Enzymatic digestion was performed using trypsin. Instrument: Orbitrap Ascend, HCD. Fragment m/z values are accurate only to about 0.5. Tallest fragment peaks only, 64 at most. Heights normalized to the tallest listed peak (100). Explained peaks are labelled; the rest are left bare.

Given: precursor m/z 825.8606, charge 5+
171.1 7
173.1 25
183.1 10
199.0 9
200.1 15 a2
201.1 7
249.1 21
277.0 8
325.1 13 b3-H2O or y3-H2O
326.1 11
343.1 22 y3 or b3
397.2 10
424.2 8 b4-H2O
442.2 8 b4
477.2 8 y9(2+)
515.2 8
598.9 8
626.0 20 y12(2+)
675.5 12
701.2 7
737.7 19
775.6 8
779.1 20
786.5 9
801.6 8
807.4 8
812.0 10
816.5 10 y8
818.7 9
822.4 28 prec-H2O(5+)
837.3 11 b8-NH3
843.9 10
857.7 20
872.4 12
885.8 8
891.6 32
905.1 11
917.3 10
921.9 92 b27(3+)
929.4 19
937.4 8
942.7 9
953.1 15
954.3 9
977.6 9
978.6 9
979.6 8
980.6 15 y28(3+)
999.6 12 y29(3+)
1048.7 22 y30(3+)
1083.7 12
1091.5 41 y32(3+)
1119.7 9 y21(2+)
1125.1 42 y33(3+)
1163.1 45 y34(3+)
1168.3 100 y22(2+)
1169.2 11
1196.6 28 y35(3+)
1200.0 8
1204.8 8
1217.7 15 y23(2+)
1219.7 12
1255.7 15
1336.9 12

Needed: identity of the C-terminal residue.
Lysine (K)

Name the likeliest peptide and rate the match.
* QVDVPTLTGAFGILAAHVPTLQVLR[+10.0083]PGLVVVHAEDGTTSK[+8.0142], near certain, 99%

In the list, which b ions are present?
b4 and b27.